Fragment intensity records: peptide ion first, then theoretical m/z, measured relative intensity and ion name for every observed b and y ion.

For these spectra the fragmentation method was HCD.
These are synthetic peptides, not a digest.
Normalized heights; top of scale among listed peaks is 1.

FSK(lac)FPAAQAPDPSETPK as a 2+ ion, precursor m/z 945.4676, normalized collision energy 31
147.1128:0.258 [y_1]
235.1077:0.075 [b_2]
244.1656:0.517 [y_2]
345.2133:0.140 [y_3]
435.2238:0.721 [b_3]
535.2617:0.082 [y_10^2]
582.2922:0.158 [b_4]
654.8251:0.101 [y_13^2]
658.3406:1.000 [y_6]
708.8433:0.129 [b_13^2]
728.3594:0.117 [y_14^2]
821.4192:0.068 [b_7]
823.8885:0.071 [b_15^2]
828.4174:0.368 [y_15^2]
870.4203:0.488 [y_8]
872.4149:0.008 [b_16^2]
941.4575:0.600 [y_9]
949.4778:0.112 [b_8]
1069.5160:0.071 [y_10]
1140.5531:0.209 [y_11]
1211.5902:0.263 [y_12]
1308.6431:0.703 [y_13]
1455.7114:0.030 [y_14]

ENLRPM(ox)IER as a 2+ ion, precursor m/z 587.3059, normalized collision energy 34
175.1190:1.000 [y_1]
244.0928:0.118 [b_2]
304.1616:0.078 [y_2]
357.1768:0.096 [b_3]
417.2456:0.031 [y_3]
513.2780:0.164 [b_4]
522.7845:0.051 [y_8^2]
564.2810:0.129 [y_4]
661.3338:0.193 [y_5]
757.3661:0.043 [b_6]
870.4502:0.038 [b_7]
999.4928:0.088 [b_8]

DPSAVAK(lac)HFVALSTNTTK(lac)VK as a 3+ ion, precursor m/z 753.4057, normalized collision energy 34
147.1128:0.229 [y_1]
213.0870:0.385 [b_2]
246.1812:0.183 [y_2]
300.1190:0.475 [b_3]
371.1561:0.335 [b_4]
439.7220:0.195 [b_8^2]
446.2973:0.337 [y_3]
470.2245:0.269 [b_5]
513.2562:0.196 [b_9^2]
541.2617:0.120 [b_6]
547.3450:0.214 [y_4]
562.7904:0.117 [b_10^2]
598.3090:0.210 [b_11^2]
648.3926:0.270 [y_5]
654.8510:0.037 [b_12^2]
741.3777:0.143 [b_7]
759.4197:0.148 [y_13^2]
762.4356:0.438 [y_6]
859.4778:0.059 [y_14^2]
863.4833:0.485 [y_7]
878.4366:0.196 [b_8]
894.9963:0.130 [y_15^2]
944.5306:0.149 [y_16^2]
950.5153:1.000 [y_8]
1023.5651:0.119 [y_18^2]
1025.5051:0.267 [b_9]
1063.5994:0.434 [y_9]
1124.5735:0.251 [b_10]
1134.6365:0.691 [y_10]
1195.6106:0.389 [b_11]
1233.7048:0.385 [y_11]
1308.6947:0.092 [b_12]
1380.7733:0.250 [y_12]
1517.8323:0.126 [y_13]

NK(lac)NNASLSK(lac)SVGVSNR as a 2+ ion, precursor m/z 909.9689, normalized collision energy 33
175.1190:0.221 [y_1]
289.1619:0.085 [y_2]
315.1663:0.788 [b_2]
376.1939:0.461 [y_3]
429.2092:0.161 [b_3]
475.2623:0.098 [y_4]
532.2838:0.675 [y_5]
543.2521:0.104 [b_4]
614.2892:0.182 [b_5]
631.3522:0.226 [y_6]
718.3842:0.534 [y_7]
918.5003:0.309 [y_8]
1005.5323:0.944 [y_9]
1118.6165:0.447 [y_10]
1205.6484:1.000 [y_11]
1276.6855:0.468 [y_12]
1390.7285:0.472 [y_13]
1504.7714:0.729 [y_14]

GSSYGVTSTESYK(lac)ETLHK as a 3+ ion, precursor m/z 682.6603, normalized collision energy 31
145.0608:0.360 [b_2]
147.1128:0.546 [y_1]
284.1717:0.636 [y_2]
314.1767:0.046 [y_5^2]
397.2558:0.174 [y_3]
452.1776:0.012 [b_5]
495.7664:0.026 [y_7^2]
498.3035:0.214 [y_4]
539.2824:0.170 [y_8^2]
551.2460:0.013 [b_6]
603.8037:0.072 [y_9^2]
627.3461:0.245 [y_5]
654.3275:0.290 [y_10^2]
697.8436:0.352 [y_11^2]
748.3674:1.000 [y_12^2]
797.9016:0.166 [y_13^2]
826.4123:0.392 [y_14^2]
827.4622:0.399 [y_6]
907.9440:0.127 [y_15^2]
990.5255:0.130 [y_7]
1077.5575:0.075 [y_8]
1206.6001:0.027 [y_9]

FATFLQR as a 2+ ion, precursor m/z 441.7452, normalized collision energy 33
175.1190:0.593 [y_1]
219.1128:0.297 [b_2]
303.1775:0.182 [y_2]
320.1605:0.055 [b_3]
416.2616:0.446 [y_3]
563.3300:0.421 [y_4]
664.3777:1.000 [y_5]
708.3715:0.029 [b_6]
735.4148:0.465 [y_6]

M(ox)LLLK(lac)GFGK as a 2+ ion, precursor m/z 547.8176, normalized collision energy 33
147.1128:0.176 [y_1]
204.1343:0.250 [y_2]
261.1267:0.593 [b_2]
351.2027:0.145 [y_3]
361.2158:0.025 [y_6^2]
374.2108:0.530 [b_3]
408.2242:0.618 [y_4]
417.7578:0.033 [y_7^2]
487.2949:0.018 [b_4]
608.3402:0.643 [y_5]
721.4243:0.862 [y_6]
744.4324:0.024 [b_6]
834.5084:1.000 [y_7]
947.5924:0.194 [y_8]

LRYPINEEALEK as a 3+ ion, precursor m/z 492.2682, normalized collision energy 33
147.1128:0.330 [y_1]
217.1315:0.055 [b_3^2]
265.6579:0.082 [b_4^2]
270.1924:0.243 [b_2]
276.1554:0.190 [y_2]
379.2214:0.018 [b_6^2]
389.2395:0.117 [y_3]
433.2558:1.000 [b_3]
443.7427:0.023 [b_7^2]
460.2766:0.272 [y_4]
530.3085:0.038 [b_4]
589.3192:0.143 [y_5]
603.3060:0.028 [y_10^2]
643.3926:0.268 [b_5]
718.3618:0.126 [y_6]
757.4355:0.108 [b_6]
832.4047:0.258 [y_7]
886.4781:0.054 [b_7]

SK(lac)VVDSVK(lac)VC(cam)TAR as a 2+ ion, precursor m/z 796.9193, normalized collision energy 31
175.1190:0.310 [y_1]
246.1561:0.168 [y_2]
288.1554:1.000 [b_2]
347.2037:0.056 [y_3]
387.2238:0.568 [b_3]
453.2473:0.010 [y_7^2]
486.2922:0.064 [b_4]
494.2715:0.006 [b_8^2]
606.3028:0.011 [y_5]
623.8210:0.097 [b_10^2]
688.3512:0.017 [b_6]
987.5357:0.013 [b_8]
1107.5463:0.024 [y_9]
1246.6348:0.011 [b_10]

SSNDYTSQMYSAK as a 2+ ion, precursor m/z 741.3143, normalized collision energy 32
147.1128:0.864 [y_1]
175.0713:0.727 [b_2]
218.1499:0.360 [y_2]
305.1819:0.808 [y_3]
404.1412:0.526 [b_4]
458.2157:0.165 [y_8^2]
468.2453:0.342 [y_4]
567.2045:0.027 [b_5]
597.2608:0.127 [y_10^2]
599.2858:0.344 [y_5]
654.2823:0.212 [y_11^2]
697.7983:0.038 [y_12^2]
727.3444:0.119 [y_6]
814.3763:0.184 [y_7]
915.4241:1.000 [y_8]
1078.4874:0.294 [y_9]
1193.5143:0.204 [y_10]
1307.5573:0.058 [y_11]
1394.5892:0.066 [y_12]

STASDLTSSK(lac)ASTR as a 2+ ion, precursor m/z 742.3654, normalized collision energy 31
175.1190:0.096 [y_1]
189.0870:0.255 [b_2]
260.1241:0.155 [b_3]
276.1666:0.085 [y_2]
347.1561:0.074 [b_4]
363.1987:0.165 [y_3]
434.2358:0.201 [y_4]
455.2354:0.025 [y_8^2]
462.1831:0.194 [b_5]
561.2697:0.018 [b_11^2]
575.2672:0.048 [b_6]
634.3519:0.174 [y_5]
648.3255:0.006 [y_12^2]
655.3095:0.006 [b_13^2]
676.3148:0.035 [b_7]
721.3839:0.301 [y_6]
763.3469:0.005 [b_8]
808.4159:0.653 [y_7]
850.3788:0.002 [b_9]
909.4636:1.000 [y_8]
1022.5477:0.357 [y_9]
1121.5321:0.006 [b_11]
1137.5746:0.222 [y_10]
1208.5641:0.003 [b_12]
1224.6067:0.342 [y_11]
1295.6438:0.167 [y_12]

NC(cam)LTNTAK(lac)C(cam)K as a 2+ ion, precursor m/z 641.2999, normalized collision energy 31
147.1128:1.000 [y_1]
275.0808:0.010 [b_2]
489.2126:0.193 [b_4]
507.2596:0.049 [y_3]
584.2784:0.015 [y_9^2]
704.3032:0.082 [b_6]
975.4564:0.013 [b_8]